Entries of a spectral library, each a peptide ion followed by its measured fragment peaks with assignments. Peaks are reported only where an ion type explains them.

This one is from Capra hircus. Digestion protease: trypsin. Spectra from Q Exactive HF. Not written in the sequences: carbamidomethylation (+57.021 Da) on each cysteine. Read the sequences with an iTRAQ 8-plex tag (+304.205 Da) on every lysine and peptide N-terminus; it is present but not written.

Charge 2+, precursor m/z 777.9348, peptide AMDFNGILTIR
175.120 66 y1
376.245 50 b1
502.338 13 y4
622.312 34 b3
672.440 17 y6
883.445 12 b5
933.552 82 y8
940.444 38 b6
1048.570 30 y9
1053.537 14 b7
1179.623 29 y10
1250.660 100 b9-NH3
How sure: almost certain

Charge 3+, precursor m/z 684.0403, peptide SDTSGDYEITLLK
102.055 19 E immonium
136.076 79 Y immonium
260.088 4 int. SGD
293.113 11 int. YE
305.208 11 cleaved tag
392.241 8 b1
451.314 60 y1
507.268 26 b2
564.398 51 y2
590.304 5 b3-H2O
608.314 11 b3
677.484 13 y3
695.349 7 b4
752.368 8 b5
778.529 15 y4
849.383 5 b6-H2O
867.395 100 b6
1002.461 5 a7
1030.457 29 b7
1159.501 52 b8
1355.617 7 b10-H2O
How sure: almost certain

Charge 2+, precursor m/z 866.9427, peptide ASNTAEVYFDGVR
129.103 5 int. GV-CO
136.076 9 Y immonium
157.097 5 int. GV
158.092 9 y1-NH3
175.119 31 y1
314.183 5 y3-NH3
331.209 100 y3
348.249 5 a1
376.245 25 b1
429.211 5 y4-NH3
446.236 5 y4
463.279 4 b2
577.322 7 b3
593.309 4 y5
678.372 4 b4
749.402 6 b5
756.367 7 y6
855.435 12 y7
878.450 18 b6
977.520 7 b7
1055.521 8 y9
1156.558 5 y10
1270.605 6 y11
1357.646 18 y12
How sure: almost certain

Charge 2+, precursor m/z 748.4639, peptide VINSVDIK
305.208 40 cleaved tag
376.285 22 a1
404.277 100 b1
451.313 88 y1
517.361 24 b2
564.399 46 y2
631.401 20 b3
679.427 14 y3
700.426 8 b4-H2O
718.434 14 b4
932.534 31 b6
1092.664 11 y7
How sure: almost certain